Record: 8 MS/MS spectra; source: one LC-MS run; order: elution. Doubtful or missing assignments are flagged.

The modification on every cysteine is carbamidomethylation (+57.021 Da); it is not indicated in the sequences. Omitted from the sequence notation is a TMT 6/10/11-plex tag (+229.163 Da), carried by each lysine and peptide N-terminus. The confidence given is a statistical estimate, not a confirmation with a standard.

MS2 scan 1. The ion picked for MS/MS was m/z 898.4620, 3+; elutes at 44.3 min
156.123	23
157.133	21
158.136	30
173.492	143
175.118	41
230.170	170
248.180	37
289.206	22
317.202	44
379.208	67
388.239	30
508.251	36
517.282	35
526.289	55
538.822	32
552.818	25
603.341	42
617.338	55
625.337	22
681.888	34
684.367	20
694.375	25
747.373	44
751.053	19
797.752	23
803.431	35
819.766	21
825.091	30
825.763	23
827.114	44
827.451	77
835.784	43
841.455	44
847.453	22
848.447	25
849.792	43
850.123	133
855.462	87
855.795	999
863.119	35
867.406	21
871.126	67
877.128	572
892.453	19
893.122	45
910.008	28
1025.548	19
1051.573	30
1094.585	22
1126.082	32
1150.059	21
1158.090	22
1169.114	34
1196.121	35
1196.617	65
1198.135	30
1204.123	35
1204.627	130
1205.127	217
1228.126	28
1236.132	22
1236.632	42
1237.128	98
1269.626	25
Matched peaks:
- 175.118: y1 +R
- 379.208: y3 +FG
- 508.251: y4 +E
- 317.202: b1 +S
- 388.239: b2 +A
- 517.282: b3 +E
- 747.373: b5 +TE
- 552.818: b6^2 +K
- 617.338: b7^2 +E
- 1158.090: b14^2
- 289.206: a1
- 877.128: parent-CH4SO^3
- 892.453: parent-H2O^3
- 230.170: intact tag
Call: SAETEKEM[Oxidation]ATM[Oxidation]KEEFGR, probability 0.90
Mass error: -0.6 ppm
Matched intensity: 27%

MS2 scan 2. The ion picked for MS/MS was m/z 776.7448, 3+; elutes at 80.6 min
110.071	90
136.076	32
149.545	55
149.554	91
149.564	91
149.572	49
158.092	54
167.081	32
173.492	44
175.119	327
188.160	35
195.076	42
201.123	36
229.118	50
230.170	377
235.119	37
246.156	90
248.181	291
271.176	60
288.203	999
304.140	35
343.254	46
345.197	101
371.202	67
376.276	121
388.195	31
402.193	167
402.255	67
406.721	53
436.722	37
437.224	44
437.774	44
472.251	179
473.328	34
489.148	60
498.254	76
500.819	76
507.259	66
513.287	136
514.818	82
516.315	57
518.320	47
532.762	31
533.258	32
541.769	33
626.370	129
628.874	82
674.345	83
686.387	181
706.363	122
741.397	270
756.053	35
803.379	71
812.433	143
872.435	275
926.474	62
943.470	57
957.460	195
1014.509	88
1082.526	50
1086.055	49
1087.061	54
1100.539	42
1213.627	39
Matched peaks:
- 175.119: y1 +R
- 246.156: y2 +A
- 402.255: y3 +R
- 345.197: b1 +D
- 812.433: b5
- 406.721: b5^2
- 158.092: y1-NH3
- 513.287: y4-H2O
- 230.170: intact tag
Call: DRDPVFEITGAPGNVERAR, probability 0.50 / other, probability 0.50

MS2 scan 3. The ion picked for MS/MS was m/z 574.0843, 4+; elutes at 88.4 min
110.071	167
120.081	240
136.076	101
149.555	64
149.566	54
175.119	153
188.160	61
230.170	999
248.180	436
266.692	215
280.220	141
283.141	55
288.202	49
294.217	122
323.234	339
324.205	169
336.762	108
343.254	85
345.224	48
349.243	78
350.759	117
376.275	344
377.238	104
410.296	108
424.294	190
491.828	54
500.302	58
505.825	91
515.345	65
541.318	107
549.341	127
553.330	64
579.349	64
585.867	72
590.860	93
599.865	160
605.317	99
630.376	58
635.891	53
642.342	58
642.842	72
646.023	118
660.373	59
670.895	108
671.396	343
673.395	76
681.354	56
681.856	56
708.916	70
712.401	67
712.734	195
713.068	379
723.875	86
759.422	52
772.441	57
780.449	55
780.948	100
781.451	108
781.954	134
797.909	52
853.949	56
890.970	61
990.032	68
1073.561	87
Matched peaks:
- 376.275: y1 +K
- 266.692: y2^2 +R
- 324.205: y3^2 +D
- 642.342: y9^2
- 723.875: y10^2 +Y
- 853.949: y12^2 +LF
- 294.217: b1^2 +K
- 350.759: b2^2 +L
- 424.294: b3^2 +F
- 505.825: b4^2 +Y
- 549.341: b5^2 +S
- 599.865: b6^2 +T
- 673.395: b7^2 +F
- 708.916: b8^2 +A
- 515.345: y2-NH3
- 630.376: y3-NH3
- 759.422: y4-NH3
- 590.860: b6-H2O^2
- 120.081: Imm-F
- 136.076: Imm-Y
- 230.170: intact tag
- 642.842: y9^2 13C
Call: KLFYSTFATEDRK, probability 0.99
Mass error: -0.2 ppm
Matched intensity: 43%

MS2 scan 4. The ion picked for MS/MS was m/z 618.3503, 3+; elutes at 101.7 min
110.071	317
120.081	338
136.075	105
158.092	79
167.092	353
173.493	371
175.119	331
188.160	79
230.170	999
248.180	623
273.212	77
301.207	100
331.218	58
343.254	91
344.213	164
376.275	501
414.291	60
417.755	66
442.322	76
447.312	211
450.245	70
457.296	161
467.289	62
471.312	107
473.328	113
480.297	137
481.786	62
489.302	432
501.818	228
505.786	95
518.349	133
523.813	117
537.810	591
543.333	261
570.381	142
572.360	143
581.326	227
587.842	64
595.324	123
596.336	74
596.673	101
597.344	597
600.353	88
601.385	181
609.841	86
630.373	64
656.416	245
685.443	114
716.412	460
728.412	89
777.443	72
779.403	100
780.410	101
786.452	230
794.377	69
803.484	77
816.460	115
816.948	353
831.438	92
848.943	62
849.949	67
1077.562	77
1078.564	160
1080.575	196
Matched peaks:
- 376.275: y1 +K
- 447.312: y2 +A
- 518.349: y3 +A
- 780.410: y5 +DM[Oxidation]
- 301.207: b1 +A
- 414.291: b2 +L
- 543.333: b3 +E
- 656.416: b4 +L
- 803.484: b5 +F
- 480.297: b6^2 +R
- 601.385: y4-CH4SO
- 716.412: y5-CH4SO
- 273.212: a1
- 120.081: Imm-F
- 230.170: intact tag
Call: ALELFRNDM[Oxidation]AAK, probability 0.98
Mass error: +0.4 ppm
Matched intensity: 32%

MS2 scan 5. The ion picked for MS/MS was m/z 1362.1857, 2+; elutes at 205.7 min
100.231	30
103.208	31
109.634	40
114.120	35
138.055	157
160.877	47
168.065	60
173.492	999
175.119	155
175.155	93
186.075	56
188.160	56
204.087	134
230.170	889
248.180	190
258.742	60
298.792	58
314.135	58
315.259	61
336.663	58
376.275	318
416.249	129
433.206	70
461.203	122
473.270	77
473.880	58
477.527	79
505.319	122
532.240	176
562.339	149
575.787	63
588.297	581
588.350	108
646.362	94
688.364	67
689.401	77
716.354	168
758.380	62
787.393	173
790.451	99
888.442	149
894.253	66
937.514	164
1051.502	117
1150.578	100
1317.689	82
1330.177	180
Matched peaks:
- 376.275: y1 +K
- 505.319: y2 +E
- 416.249: b1 +W
- 473.270: b2 +G
- 588.297: b3 +D
- 716.354: b5 +AG
- 787.393: b6 +A
- 888.442: b7 +T
- 1051.502: b8 +Y
- 1150.578: b9 +V
- 689.401: y4-CH4SO
- 790.451: y5-CH4SO
- 937.514: y6-CH4SO
- 688.364: a5
- 1330.177: parent-CH4SO^2
- 230.170: intact tag
Call: WGDAGATYVVESTGVFTTM[Oxidation]EK, probability 0.99
Mass error: +0.1 ppm
Matched intensity: 49%

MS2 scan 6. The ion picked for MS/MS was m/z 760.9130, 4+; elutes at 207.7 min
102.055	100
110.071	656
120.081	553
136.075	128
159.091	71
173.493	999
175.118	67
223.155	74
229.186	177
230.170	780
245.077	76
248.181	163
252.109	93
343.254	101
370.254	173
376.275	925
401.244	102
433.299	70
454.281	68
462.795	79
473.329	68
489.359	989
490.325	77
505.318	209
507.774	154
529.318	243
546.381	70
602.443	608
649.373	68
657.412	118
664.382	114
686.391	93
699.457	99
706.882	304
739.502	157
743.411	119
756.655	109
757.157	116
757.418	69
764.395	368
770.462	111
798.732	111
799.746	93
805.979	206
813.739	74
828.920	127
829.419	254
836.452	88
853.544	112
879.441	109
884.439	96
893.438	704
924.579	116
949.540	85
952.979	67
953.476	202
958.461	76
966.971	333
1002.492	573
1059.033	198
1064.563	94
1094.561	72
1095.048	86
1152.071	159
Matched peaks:
- 376.275: y1 +K
- 489.359: y2 +I
- 602.443: y3 +L
- 739.502: y4 +H
- 370.254: y4^2
- 853.544: y5 +N
- 924.579: y6 +A
- 462.795: y6^2
- 343.254: b1 +L
- 529.318: b3 +AD
- 743.411: b5 +VD
- 507.774: b7^2 +RD
- 649.373: b10^2 +GLL
- 706.882: b11^2 +D
- 764.395: b12^2 +D
- 828.920: b13^2 +E
- 893.438: b14^2 +E
- 966.971: b15^2 +F
- 1002.492: b16^2 +A
- 1059.033: b17^2 +L
- 1094.561: b18^2 +A
- 813.739: b20^3 +NH
- 454.281: y6-NH3^2
- 884.439: b14-H2O^2
- 958.461: b15-NH3^2
- 756.655: parent-NH3^4
- 245.077: DE internal
- 252.109: NH internal
- 102.055: Imm-E
- 110.071: Imm-H
- 120.081: Imm-F
- 230.170: intact tag
Call: LADVDRDGLLDDEEFALANHLIK, probability 0.99
Mass error: -1.8 ppm
Matched intensity: 67%

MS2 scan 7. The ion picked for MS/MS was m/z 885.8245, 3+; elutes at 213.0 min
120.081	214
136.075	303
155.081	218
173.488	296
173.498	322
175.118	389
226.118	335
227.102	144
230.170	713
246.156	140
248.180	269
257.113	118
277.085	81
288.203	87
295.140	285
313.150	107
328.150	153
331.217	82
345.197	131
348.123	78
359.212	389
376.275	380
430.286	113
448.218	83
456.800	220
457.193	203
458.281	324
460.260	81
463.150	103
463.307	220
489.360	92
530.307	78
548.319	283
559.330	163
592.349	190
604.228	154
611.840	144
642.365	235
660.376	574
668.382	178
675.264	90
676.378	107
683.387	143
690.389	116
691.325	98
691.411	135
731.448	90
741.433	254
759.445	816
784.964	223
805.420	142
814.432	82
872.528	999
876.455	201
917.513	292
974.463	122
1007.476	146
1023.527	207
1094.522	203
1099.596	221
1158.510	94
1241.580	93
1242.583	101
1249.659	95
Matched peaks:
- 175.118: y1 +R
- 246.156: y2 +A
- 784.964: y12^2
- 1099.596: y17^2
- 359.212: b1 +E
- 458.281: b2 +V
- 683.387: b4 +PQ
- 814.432: b5 +M
- 974.463: b6 +C
- 331.217: a1
- 430.286: a2
- 230.170: intact tag
Call: EVPQMCIPGKIEEVVLEAR, probability 0.90
Mass error: -0.9 ppm
Matched intensity: 21%
Apparently also in the isolation window: ETVTVLPGASYFSSDESFAM[Oxidation]IR (3+, m/z 884.77): y2 288.203, b2 460.260, b3 559.330, b4 660.376, b5 759.445, b6 872.528, y10 1158.510

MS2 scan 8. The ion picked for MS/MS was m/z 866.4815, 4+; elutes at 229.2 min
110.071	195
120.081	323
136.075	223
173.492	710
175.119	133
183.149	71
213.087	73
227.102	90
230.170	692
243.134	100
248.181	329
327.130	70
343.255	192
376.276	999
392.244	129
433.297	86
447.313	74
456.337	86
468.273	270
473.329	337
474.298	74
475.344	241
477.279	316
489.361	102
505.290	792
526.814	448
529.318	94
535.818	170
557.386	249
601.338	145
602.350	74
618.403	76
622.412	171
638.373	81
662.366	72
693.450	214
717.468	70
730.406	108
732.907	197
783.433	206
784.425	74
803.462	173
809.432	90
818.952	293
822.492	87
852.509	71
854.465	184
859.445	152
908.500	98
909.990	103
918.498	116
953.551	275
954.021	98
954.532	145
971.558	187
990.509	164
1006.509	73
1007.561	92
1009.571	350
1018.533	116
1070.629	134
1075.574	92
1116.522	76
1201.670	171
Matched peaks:
- 376.276: y1 +K
- 1009.571: y6
- 505.290: y6^2
- 732.907: y11^2
- 783.433: y12^2 +T
- 818.952: y13^2 +A
- 854.465: y14^2 +A
- 918.498: y15^2 +Q
- 954.021: y16^2 +A
- 1018.533: y17^2 +E
- 343.255: b1 +L
- 456.337: b2 +I
- 557.386: b3 +T
- 971.558: b7
- 1070.629: b8 +V
- 1201.670: b9 +M
- 909.990: y15-NH3^2
- 852.509: b6-H2O
- 953.551: b7-H2O
- 213.087: DP internal
- 227.102: PE internal
- 243.134: LE internal
- 110.071: Imm-H
- 230.170: intact tag
Call: LITPESTVMLLEAQAATGGIIDPHRNEK, probability 0.99
Mass error: +0.3 ppm
Matched intensity: 48%

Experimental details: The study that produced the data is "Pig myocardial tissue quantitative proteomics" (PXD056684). Taxon: Sus scrofa domesticus. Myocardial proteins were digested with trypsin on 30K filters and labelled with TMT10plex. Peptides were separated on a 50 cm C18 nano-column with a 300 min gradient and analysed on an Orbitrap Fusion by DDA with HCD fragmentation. Conditions of this sample: strain: Large White; material: myocardial tissue. Proteolysis: trypsin. Acquisition details: instrument Orbitrap Fusion, fragmentation HCD.